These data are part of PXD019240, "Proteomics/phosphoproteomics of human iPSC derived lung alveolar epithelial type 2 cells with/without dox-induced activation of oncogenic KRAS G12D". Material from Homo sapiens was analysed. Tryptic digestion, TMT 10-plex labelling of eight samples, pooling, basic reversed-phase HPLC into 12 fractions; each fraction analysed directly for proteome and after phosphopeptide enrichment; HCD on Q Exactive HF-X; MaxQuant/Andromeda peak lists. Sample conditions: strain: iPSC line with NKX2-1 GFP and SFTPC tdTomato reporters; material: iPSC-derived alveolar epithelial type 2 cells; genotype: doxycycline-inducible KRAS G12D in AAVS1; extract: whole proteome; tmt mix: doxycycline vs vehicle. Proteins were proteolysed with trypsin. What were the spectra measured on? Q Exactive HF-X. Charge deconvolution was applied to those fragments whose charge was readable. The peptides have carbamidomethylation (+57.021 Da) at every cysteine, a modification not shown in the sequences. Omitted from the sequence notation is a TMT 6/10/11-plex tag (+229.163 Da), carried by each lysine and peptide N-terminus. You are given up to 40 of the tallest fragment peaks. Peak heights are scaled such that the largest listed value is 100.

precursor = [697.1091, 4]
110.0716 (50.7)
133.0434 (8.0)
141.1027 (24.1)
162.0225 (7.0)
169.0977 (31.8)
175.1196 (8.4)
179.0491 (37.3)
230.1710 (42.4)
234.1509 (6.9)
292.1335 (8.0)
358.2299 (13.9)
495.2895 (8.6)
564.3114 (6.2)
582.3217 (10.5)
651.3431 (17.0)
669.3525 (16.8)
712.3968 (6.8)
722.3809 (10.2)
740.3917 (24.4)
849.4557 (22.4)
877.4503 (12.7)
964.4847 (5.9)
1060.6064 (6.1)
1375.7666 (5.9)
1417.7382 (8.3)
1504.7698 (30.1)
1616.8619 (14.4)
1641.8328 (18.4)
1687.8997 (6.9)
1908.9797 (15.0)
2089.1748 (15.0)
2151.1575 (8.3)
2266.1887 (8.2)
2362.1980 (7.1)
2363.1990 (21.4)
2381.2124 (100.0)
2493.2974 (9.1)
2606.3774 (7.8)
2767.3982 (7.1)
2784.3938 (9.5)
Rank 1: QHSSAHSNQDKKDDDILC (99%)
Chemical formula: C107[13C]12H192N31[15N]3O40S
Calculated mass: 2784.4069 Da
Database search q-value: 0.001
Protein: Lysine-specific demethylase RSBN1L (RSBN1L, Q6PCB5)
Protein positions: 829-846
Species: Homo sapiens
Neutral mass: 2784.407 Da
Order taken from the database: N8-D13
Ions assigned:
110.0716 (50.7) imm. H
133.0434 (8.0) imm. C(cam)
141.1027 (24.1) ?
162.0225 (7.0) ?
169.0977 (31.8) ?
175.1196 (8.4) ?
179.0491 (37.3) y(1)+
230.1710 (42.4) intact tag
234.1509 (6.9) ?
292.1335 (8.0) y(2)+
358.2299 (13.9) b(1)+
495.2895 (8.6) b(2)+
564.3114 (6.2) b(3)-H2O+
582.3217 (10.5) b(3)+
651.3431 (17.0) b(4)-H2O+
669.3525 (16.8) b(4)+
712.3968 (6.8) a(5)+
722.3809 (10.2) b(5)-H2O+
740.3917 (24.4) b(5)+
849.4557 (22.4) a(6)+
877.4503 (12.7) b(6)+
964.4847 (5.9) b(7)+
1060.6064 (6.1) ?
1375.7666 (5.9) ?
1417.7382 (8.3) ?
1504.7698 (30.1) ?
1616.8619 (14.4) ?
1641.8328 (18.4) ?
1687.8997 (6.9) ?
1908.9797 (15.0) y(12)+
2089.1748 (15.0) ?
2151.1575 (8.3) b(13)+
2266.1887 (8.2) b(14)+
2362.1980 (7.1) ?
2363.1990 (21.4) b(15)-H2O+
2381.2124 (100.0) b(15)+
2493.2974 (9.1) ?
2606.3774 (7.8) ?
2767.3982 (7.1) ?
2784.3938 (9.5) ?